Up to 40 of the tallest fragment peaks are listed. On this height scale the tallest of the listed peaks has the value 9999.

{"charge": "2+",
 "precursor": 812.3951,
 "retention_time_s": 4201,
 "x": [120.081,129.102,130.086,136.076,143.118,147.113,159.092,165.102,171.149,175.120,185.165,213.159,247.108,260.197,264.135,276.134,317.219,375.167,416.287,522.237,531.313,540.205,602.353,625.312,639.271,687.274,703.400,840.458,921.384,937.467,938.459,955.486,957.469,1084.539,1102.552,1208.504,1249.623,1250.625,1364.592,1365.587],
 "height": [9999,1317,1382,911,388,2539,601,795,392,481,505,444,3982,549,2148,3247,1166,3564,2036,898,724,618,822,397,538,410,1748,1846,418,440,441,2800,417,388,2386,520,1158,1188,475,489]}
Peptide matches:
1. [Acetyl]-GFQFFDHTADVGIK	99%
Molecular formula: C76H106N18O22; Monoisotopic mass: 1622.7729 Da; Intensity explained: 84%; Backbone bonds with an ion: 12 of 13; Residues whose order the peaks leave open: G1-F2
Identified fragments: 147.113 (y1), 260.197 (y2), 317.219 (y3), 416.287 (y4), 531.313 (y5), 602.353 (y6), 703.400 (y7), 840.458 (y8), 955.486 (y9), 1102.552 (y10), 1249.623 (y11), 625.312 (y11 2+), 247.108 (b2), 375.167 (b3), 522.237 (b4), 921.384 (b7), 1208.504 (b10), 1364.592 (b12), 129.102 (y1-H2O), 130.086 (y1-NH3), 937.467 (y9-H2O), 938.459 (y9-NH3), 1084.539 (y10-H2O), 276.134 (FQ internal), 120.081 (imm F), 1250.625 (y11 13C), 1365.587 (b12 13C)

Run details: Recorded for this sample: organism: Metallosphaera javensis; material: whole cells; treatment: none (host monoculture). The proteins had been digested by trypsin. Instrument: Orbitrap Exploris 480 (fragmentation by HCD).